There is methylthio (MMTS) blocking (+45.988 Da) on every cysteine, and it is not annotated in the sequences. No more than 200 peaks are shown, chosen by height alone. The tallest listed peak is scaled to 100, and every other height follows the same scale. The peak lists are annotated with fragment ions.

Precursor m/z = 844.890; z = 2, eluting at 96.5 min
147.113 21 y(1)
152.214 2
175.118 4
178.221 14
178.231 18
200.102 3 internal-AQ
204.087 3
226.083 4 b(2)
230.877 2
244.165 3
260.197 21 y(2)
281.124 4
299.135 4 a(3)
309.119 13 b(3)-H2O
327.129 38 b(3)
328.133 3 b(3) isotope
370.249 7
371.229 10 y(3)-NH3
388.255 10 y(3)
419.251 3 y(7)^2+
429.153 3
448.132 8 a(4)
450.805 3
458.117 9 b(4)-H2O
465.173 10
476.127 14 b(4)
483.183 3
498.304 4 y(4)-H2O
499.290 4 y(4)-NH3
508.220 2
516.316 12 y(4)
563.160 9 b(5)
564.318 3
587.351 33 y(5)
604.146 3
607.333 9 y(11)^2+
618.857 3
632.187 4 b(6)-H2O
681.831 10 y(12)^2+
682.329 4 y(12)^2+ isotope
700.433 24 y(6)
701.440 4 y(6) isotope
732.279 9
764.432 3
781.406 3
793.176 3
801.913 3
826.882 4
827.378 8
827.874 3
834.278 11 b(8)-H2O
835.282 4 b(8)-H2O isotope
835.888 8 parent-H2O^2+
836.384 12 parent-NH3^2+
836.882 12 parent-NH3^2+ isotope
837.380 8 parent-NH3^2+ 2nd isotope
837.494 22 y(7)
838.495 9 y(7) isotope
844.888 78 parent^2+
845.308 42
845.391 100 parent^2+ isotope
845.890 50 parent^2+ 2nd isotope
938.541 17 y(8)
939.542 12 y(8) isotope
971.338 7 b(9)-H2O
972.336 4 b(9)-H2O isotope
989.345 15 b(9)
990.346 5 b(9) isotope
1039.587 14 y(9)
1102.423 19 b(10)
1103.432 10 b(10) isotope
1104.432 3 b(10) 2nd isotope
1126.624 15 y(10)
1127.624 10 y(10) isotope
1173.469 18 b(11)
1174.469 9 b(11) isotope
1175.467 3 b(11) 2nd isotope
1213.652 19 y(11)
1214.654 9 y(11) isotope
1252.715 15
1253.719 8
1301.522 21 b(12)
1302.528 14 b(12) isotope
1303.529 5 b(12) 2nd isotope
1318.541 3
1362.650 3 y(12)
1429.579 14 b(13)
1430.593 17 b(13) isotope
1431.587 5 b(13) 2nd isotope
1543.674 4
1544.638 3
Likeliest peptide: [-17.0265]-QNTCSSTTHLAQQLK
Chance of being right: 0.99
Alternative assignments: none close
Molecular formula: C68H113N21O25S2; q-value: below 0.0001; From protein: Anillin (Anln, Q8K298); Species: Mus musculus; Residues whose order the peaks leave open: Q1-N2

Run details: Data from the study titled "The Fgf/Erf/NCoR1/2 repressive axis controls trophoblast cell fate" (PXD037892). This sample is of Mus musculus origin. Sample details: strain: TSGFP trophoblast stem cell line; material: trophoblast stem cells; genotype: Tbl1x-3xFlag overexpression; treatment: PD0325901; dose: 3 µM; extract: anti-FLAG co-immunoprecipitation of nuclear extract, on-bead digest; method: Orbitrap Fusion Lumos. Protein cleavage by trypsin. The fragmentation method was HCD.